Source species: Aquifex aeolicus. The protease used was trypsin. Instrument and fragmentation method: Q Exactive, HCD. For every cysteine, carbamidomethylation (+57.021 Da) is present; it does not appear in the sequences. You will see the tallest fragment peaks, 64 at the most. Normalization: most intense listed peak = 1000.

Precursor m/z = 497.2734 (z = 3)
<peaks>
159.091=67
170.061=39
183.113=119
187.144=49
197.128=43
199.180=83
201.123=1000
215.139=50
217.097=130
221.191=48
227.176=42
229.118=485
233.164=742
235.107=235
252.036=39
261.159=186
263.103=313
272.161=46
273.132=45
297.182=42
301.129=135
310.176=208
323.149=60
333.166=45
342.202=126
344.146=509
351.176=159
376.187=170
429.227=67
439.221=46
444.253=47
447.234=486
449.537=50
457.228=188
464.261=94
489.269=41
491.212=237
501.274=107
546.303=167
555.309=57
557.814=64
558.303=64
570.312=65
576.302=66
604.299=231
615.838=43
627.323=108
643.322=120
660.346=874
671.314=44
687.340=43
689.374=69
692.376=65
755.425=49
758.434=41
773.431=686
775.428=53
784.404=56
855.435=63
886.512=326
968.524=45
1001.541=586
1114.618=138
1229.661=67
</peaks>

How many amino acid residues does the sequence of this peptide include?
Length: 12 residues.

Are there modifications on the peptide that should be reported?
None.

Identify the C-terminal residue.
K, that is, lysine.

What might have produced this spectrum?
IFDLDLINVHYK
Est. probability: 99%

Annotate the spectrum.
y2 +YK (310.18) | y3 +H (447.23) | y4 +V (546.30) | y5 +N (660.35) | y6 +I (773.43) | y7 +L (886.51) | y8 +D (1001.54) | y8^2 (501.27) | y9 +L (1114.62) | y9^2 (557.81) | y10 +D (1229.66) | b2 +IF (261.16) | b3 +D (376.19) | b4 +L (489.27) | b5 +D (604.30) | y3-H2O (429.23) | y5-NH3 (643.32) | a2 (233.16) | a5 (576.30) | LI-CO internal (199.18) | DL-CO internal (201.12) | LI internal (227.18) | DL internal (229.12) | FD-CO internal (235.11) | FD internal (263.10) | HY internal (301.13) | LDL internal (342.20) | DLD internal (344.15) | NVH internal (351.18) | DLDL internal (457.23) | INVH internal (464.26) | FDLD internal (491.21)

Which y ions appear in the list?
y2, y3, y4, y5, y6, y7, y8, y9 and y10.

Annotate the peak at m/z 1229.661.
Ion: y10. m/z: 1229.661. Corresponds to the last 10 residues (DLDLINVHYK), charge 1+.

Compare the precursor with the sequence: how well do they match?
The calculated m/z comes out at 497.2732, for an error of +0.5 ppm.